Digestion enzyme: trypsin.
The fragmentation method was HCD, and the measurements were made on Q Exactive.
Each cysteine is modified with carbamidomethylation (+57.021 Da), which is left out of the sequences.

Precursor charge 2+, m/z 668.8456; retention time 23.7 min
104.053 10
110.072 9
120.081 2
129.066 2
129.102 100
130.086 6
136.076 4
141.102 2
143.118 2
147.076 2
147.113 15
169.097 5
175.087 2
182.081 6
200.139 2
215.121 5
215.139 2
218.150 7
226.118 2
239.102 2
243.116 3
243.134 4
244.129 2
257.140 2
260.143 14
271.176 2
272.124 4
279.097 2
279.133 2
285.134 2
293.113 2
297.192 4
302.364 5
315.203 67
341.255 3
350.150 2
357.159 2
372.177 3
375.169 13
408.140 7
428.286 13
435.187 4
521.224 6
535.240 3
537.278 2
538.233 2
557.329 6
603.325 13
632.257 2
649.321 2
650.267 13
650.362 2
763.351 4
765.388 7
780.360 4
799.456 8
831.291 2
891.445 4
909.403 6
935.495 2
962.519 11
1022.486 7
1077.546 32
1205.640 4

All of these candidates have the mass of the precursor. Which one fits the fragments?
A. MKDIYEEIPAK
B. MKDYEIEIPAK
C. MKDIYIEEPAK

Select B (MKDYEIEIPAK).

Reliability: 99%
Fragment assignments: y1-H2O+ (129.102); y3+ (315.203); y9+ (1077.546); y1+ (147.113); b2+ (260.143); b3+ (375.169); y10++ (603.325); y4+ (428.286); y8+ (962.519); Imm-M (104.053); y7+ (799.456); b8+ (1022.486); int. DYE (408.140); y2+ (218.150); b7+ (909.403); y5+ (557.329); int. DYEI (521.224); y1-NH3+ (130.086); int. PA (169.097); y3-H2O+ (297.192); Imm-Y (136.076); y10+ (1205.640); b6+ (780.360); int. EI (243.134); b2-NH3+ (243.116); int. YEIE (535.240); int. EIE (372.177); int. PA-CO (141.102); b3-H2O+ (357.159); int. YE (293.113); int. DY (279.097); int. KD (244.129); int. EI-CO (215.139); y2-H2O+ (200.139); b4+ (538.233)